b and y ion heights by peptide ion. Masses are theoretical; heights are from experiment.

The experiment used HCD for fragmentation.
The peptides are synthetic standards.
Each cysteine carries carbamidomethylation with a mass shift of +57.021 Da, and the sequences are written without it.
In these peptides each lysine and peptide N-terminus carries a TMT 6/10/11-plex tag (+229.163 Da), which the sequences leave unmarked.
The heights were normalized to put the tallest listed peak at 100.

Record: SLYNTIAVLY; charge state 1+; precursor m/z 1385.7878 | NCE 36
[295.1652, 1] <y2>,[317.2022, 39] <b1>,[430.2863, 53] <b2>,[593.3496, 47] <b3>,
[679.4025, 15] <y6>,[707.3926, 87] <b4>,[808.4402, 100] <b5>,[921.5243, 58] <b6>,
[992.5614, 69] <b7>,[1091.6299, 12] <b8>,[1204.7139, 1] <b9>

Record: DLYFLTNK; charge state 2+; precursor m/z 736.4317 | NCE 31
[345.1971, 90] <b1>,[376.2757, 34] <y1>,[458.2812, 77] <b2>,[490.3187, 45] <y2>,
[591.3663, 89] <y3>,[621.3445, 100] <b3>,[704.4504, 77] <y4>,[768.4130, 88] <b4>,
[851.5188, 89] <y5>,[881.4970, 61] <b5>,[982.5447, 28] <b6>,[1014.5822, 62] <y6>,
[1096.5876, 15] <b7>,[1127.6663, 44] <y7>

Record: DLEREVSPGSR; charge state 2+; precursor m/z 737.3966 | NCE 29
[175.1190, 20] <y1>,[345.1971, 13] <b1>,[416.2252, 8] <y4>,[444.2383, 9] <y8++>,
[458.2812, 2] <b2>,[503.2572, 5] <y5>,[508.7596, 2] <y9++>,[529.7876, 2] <b7++>,
[565.3016, 100] <y10++>,[587.3238, 10] <b3>,[602.3256, 11] <y6>,[731.3682, 8] <y7>,
[743.4249, 4] <b4>,[872.4675, 5] <b5>,[887.4694, 5] <y8>,[971.5359, 2] <b6>,
[1058.5680, 4] <b7>,[1129.5961, 3] <y10>,[1299.6742, 7] <b10>

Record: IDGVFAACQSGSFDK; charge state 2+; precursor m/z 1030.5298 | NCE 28
[343.2543, 27] <b1>,[376.2757, 100] <y1>,[458.2812, 81] <b2>,[491.3027, 11] <y2>,
[515.3027, 12] <b3>,[614.3711, 37] <b4>,[638.3711, 7] <y3>,[725.4031, 5] <y4>,
[761.4395, 25] <b5>,[782.4246, 11] <y5>,[832.4766, 23] <b6>,[869.4566, 13] <y6>,
[903.5137, 16] <b7>,[997.5152, 7] <y7>,[1063.5444, 4] <b8>,[1157.5459, 10] <y8>,
[1191.6029, 4] <b9>,[1228.5830, 10] <y9>,[1278.6350, 2] <b10>,[1299.6201, 7] <y10>,
[1335.6565, 1] <b11>,[1446.6885, 6] <y11>,[1602.7783, 7] <y13>,[1684.7838, 4] <b14>,
[1717.8053, 1] <y14>

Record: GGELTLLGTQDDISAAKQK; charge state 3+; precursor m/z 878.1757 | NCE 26
[287.1917, 8] <b1>,[376.2757, 50] <y1>,[431.2997, 8] <y3++>,[466.8183, 17] <y4++>,
[473.2557, 50] <b3>,[502.3369, 17] <y5++>,[504.3343, 33] <y2>,[545.8528, 33] <y6++>,
[586.3398, 42] <b4>,[602.3949, 83] <y7++>,[659.9084, 50] <y8++>,[687.3875, 83] <b5>,
[717.4219, 8] <y9++>,[781.4511, 8] <y10++>,[800.4716, 100] <b6>,[831.9750, 8] <y11++>,
[860.4857, 42] <y12++>,[861.5922, 25] <y3>,[913.5556, 67] <b7>,[917.0277, 25] <y13++>,
[932.6293, 33] <y4>,[970.5771, 25] <b8>,[973.5698, 8] <y14++>,[1003.6664, 25] <y5>,
[1024.0936, 8] <y15++>,[1065.0963, 17] <b17++>,[1071.6248, 17] <b9>,[1080.6356, 8] <y16++>,
[1090.6985, 50] <y6>,[1203.7825, 8] <y7>,[1314.7102, 17] <b11>,[1318.8094, 8] <y8>,
[1429.7372, 33] <b12>,[1433.8364, 8] <y9>,[1719.9641, 8] <y12>